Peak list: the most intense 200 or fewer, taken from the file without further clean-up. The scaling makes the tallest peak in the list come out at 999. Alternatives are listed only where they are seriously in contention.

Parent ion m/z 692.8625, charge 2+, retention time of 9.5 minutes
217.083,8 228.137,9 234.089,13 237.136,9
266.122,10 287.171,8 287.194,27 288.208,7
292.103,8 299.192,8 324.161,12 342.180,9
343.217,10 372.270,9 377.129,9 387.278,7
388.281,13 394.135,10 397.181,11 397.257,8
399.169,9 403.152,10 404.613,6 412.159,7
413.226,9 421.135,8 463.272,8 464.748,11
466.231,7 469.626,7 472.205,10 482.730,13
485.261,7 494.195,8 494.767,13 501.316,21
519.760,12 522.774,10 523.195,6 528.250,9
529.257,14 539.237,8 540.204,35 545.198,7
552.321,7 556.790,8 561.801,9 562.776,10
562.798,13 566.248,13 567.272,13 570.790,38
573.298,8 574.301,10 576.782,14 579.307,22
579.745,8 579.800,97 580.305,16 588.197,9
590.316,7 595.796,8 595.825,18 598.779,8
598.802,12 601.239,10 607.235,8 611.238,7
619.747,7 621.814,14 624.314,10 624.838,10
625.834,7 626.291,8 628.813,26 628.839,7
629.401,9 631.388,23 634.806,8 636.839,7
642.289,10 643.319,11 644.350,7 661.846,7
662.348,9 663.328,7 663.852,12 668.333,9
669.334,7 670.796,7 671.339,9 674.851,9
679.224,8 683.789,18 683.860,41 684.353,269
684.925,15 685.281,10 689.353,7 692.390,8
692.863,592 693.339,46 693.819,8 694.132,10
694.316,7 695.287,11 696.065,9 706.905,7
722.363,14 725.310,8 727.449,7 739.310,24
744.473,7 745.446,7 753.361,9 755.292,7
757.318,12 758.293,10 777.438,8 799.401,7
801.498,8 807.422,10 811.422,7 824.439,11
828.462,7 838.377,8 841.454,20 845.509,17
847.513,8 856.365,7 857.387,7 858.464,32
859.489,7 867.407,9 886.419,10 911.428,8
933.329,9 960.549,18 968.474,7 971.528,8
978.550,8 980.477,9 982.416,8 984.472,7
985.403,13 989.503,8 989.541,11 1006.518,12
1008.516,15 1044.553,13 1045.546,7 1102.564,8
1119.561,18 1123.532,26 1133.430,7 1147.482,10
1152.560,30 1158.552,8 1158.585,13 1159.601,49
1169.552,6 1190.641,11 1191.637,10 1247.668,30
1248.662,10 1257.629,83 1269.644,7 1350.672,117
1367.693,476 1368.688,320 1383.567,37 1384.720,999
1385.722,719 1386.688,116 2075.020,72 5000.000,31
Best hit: HGTEDTITINRK (very likely)
Chemical formula: C57H97N19O21
Monoisotopic mass: 1383.7106 Da
Precursor error: -0.1 ppm
Bond coverage: 7 of 11
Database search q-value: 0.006
Measured neutral mass: 1383.710 Da
Annotated peaks: 1384.72 [precursor], 1385.72 [precursor iso1], 692.86 [precursor(2+)], 684.35 [precursor-NH3(2+)], 683.86 [precursor-H2O(2+)], 540.20 [b5], 1247.67 [y11], 631.39 [y5], 595.83 [y10(2+)], 960.55 [y8], 845.51 [y7], 1190.64 [y10], 1248.66 [y11 iso1], 1191.64 [y10 iso1], 744.47 [y6], 968.47 [b9], 727.45 [y6-NH3]

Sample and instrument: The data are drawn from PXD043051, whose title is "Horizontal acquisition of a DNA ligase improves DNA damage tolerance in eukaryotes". organism=Adineta vaga. Sample details: material: whole animal soluble protein extract. Enzyme: trypsin. Mass spectrometer used: timsTOF Pro.